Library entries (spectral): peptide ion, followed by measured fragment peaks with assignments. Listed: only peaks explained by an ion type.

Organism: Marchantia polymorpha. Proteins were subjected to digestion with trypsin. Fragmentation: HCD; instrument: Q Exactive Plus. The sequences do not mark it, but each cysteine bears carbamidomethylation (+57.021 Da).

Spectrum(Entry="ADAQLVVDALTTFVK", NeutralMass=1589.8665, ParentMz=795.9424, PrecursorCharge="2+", mz=[101.071, 120.080, 129.101, 147.112, 187.071, 200.102, 213.159, 214.154, 242.149, 246.180, 258.107, 300.154, 313.186, 315.128, 368.155, 386.165, 393.249, 428.212, 471.253, 482.218, 494.294, 499.248, 595.343, 598.317, 658.379, 708.424, 779.465, 894.489, 993.557, 1092.626, 1205.708], ab=[8, 12, 6, 11, 20, 38, 5, 5, 6, 6, 20, 5, 14, 15, 10, 34, 10, 11, 12, 10, 14, 34, 14, 14, 10, 9, 20, 47, 100, 86, 47], label=["immonium Q", "immonium F", "y1-18", "y1", "b2", "internal-AQ", "internal-LV", "internal-QL-28", "internal-QL", "y2", "b3", "internal-DAL", "internal-AQL", "internal-DAQ", "b4-18", "b4", "y3", "internal-DAQL", "a5", "b5-17", "y4", "b5", "y5", "b6", "y12-18^2", "y6", "y7", "y8", "y9", "y10", "y11"])
Estimated confidence: 99%

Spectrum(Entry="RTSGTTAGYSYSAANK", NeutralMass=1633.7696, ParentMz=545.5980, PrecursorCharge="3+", mz=[129.102, 130.086, 136.076, 147.112, 193.097, 223.107, 251.102, 261.155, 293.650, 329.168, 332.192, 403.230, 485.244, 490.261, 503.256, 586.293, 604.303, 647.344, 653.324, 675.338, 732.362, 740.357, 960.441, 964.438], ab=[31, 9, 100, 18, 10, 19, 7, 11, 10, 9, 10, 13, 6, 28, 9, 18, 23, 7, 19, 15, 49, 41, 12, 6], label=["y1-18", "y1-17", "immonium Y", "y1", "b4-17^2", "internal-YS-28", "internal-YS", "y2", "b6-18^2", "b7-18^2", "y3", "y4", "b5-18", "y5", "b5", "b6-18", "b6", "a7", "y6", "b7", "b8", "y7", "y9", "b10-18"])
Estimated confidence: 99%

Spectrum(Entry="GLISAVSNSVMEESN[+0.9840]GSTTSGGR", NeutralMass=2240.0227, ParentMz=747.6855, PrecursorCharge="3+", mz=[102.055, 104.053, 143.118, 171.112, 175.119, 201.123, 259.092, 261.089, 284.196, 289.161, 376.192, 442.265, 477.242, 578.288, 665.317, 722.341, 837.372, 906.390, 924.402, 1053.439, 1182.475, 1313.514], ab=[44, 30, 41, 42, 46, 20, 18, 30, 27, 21, 39, 21, 42, 54, 24, 100, 58, 21, 75, 46, 27, 34], label=["immonium E", "immonium M", "a2", "b2", "y1", "internal-IS", "internal-EE", "internal-ME", "b3", "y3", "y4", "b5", "y5", "y6", "y7", "y8", "y9", "y10-18", "y10", "y11", "y12", "y13"])
Estimated confidence: 90%

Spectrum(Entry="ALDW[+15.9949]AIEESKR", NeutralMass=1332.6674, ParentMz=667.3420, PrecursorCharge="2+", mz=[102.055, 157.133, 175.119, 185.128, 300.155, 508.761, 575.279, 648.329, 761.409, 832.451, 1149.546], ab=[22, 74, 99, 58, 27, 26, 33, 29, 94, 100, 49], label=["immonium E", "a2", "y1", "b2", "b3", "y8-18^2", "y9^2", "y5", "y6", "y7", "y9"])
Estimated confidence: 90%